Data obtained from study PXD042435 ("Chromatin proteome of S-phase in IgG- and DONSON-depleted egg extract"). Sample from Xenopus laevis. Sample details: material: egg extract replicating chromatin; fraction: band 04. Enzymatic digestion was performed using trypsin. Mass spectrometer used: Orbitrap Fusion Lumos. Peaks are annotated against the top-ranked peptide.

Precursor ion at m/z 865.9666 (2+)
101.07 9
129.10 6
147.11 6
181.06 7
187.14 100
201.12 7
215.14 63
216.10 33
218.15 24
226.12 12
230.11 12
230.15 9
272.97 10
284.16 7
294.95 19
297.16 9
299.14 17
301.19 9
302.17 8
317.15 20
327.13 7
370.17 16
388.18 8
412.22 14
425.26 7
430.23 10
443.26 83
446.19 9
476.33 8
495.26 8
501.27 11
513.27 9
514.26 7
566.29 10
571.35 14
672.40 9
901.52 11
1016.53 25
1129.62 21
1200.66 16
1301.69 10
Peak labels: {"a2": 187.14, "y4": 443.26, "b2": 215.14, "internal SQ": 216.10, "y9": 1016.53, "y2": 218.15, "y10": 1129.62, "internal SQT": 317.15, "internal SQT-H2O": 299.14, "y11": 1200.66, "y5": 571.35, "b4-H2O": 412.22, "internal QT": 230.11, "internal PQ": 226.12, "y8": 901.52, "b4": 430.23, "y12": 1301.69, "internal TK": 230.15, "internal DTQT": 446.19, "internal PQA": 297.16, "immonium Q": 101.07, "b5-H2O": 513.27, "y6": 672.40, "b3": 302.17, "b3-H2O": 284.16, "y2-NH3": 201.12, "b5-NH3": 514.26, "y1": 147.11, "y1-H2O": 129.10}
Leading candidate: TLSQTAIDTQTKPQAK
Confidence: very high, 99%
Chemical formula: C73H127N21O27
Theoretical neutral mass: 1729.9210 Da
Explained intensity: 83%
Bonds covered: 12 of 15
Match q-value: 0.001
Residues the ladder does not order: T1-L2, T9-Q10, P13-Q14